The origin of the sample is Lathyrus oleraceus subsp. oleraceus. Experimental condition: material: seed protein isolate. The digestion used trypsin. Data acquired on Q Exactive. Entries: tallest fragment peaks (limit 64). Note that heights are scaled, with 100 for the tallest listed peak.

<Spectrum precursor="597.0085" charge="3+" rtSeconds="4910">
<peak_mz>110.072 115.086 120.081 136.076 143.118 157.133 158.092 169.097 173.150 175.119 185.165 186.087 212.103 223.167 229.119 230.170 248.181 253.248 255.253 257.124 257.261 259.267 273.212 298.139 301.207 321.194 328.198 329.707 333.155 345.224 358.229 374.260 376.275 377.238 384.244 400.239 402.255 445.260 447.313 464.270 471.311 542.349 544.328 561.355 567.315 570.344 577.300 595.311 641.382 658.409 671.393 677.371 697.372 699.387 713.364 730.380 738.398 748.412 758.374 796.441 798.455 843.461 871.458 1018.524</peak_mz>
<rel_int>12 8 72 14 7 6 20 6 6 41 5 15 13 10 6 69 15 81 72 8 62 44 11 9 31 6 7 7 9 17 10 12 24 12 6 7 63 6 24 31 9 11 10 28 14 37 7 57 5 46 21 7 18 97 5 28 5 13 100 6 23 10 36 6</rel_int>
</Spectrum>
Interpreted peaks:
376.28: y1 +K(+229.16)
447.31: y2 +A
561.36: y3 +N
658.41: y4 +P
329.71: y4 2+
377.24: b1 +(+229.16)-F
464.27: b2 +S
595.31: b3 +M
758.37: b4 +Y
871.46: b5 +I
1018.52: b6 +F
544.33: y3-NH3
641.38: y4-NH3
321.19: y4-NH3 2+
577.30: b3-H2O
567.32: a3
730.38: a4
843.46: a5
120.08: imm. F
136.08: imm. Y
230.17: cleaved tag
Possible sequences:
#1 (+229.16)-FSMYIFLPNAK(+229.16) (0.99)
Calculated mass: 1788.0050 Da; Share of listed intensity explained: 41%; Cleavages seen: 10 of 10; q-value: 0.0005; Organism: Pisum sativum; Stretches of unproven order: none